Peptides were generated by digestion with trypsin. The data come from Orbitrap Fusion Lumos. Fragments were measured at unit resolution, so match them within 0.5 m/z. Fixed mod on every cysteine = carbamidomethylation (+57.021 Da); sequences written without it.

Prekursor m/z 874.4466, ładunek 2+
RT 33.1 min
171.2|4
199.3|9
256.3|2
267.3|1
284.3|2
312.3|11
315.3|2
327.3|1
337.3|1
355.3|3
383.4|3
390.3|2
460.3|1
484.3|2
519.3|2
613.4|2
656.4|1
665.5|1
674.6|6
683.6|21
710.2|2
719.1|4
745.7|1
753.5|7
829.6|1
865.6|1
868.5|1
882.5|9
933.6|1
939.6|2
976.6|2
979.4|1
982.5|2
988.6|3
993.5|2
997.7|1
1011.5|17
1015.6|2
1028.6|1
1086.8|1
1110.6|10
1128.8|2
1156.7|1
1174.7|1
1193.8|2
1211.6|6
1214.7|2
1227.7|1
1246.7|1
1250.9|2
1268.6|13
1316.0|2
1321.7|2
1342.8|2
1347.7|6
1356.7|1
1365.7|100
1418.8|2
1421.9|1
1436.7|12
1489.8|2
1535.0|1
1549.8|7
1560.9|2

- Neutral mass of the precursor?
  Evaluating 2 × (m/z − 1.00728) gives 1746.879 Da.

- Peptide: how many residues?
  It contains 16 residues.

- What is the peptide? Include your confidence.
  VVLAPGTVEEAYEQSR
Chance of being right: 0.99
Lower-ranked matches: none found

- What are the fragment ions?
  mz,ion
171.2,a2
199.3,b2
284.3,a3
312.3,b3
355.3,a4
383.4,b4
390.3,y3
519.3,y4
674.6,y12-18^2+
683.6,y12^2+
719.1,y13^2+
753.5,y6
882.5,y7
1011.5,y8
1110.6,y9
1268.6,y11
1347.7,y12-18
1365.7,y12
1436.7,y13
1549.8,y14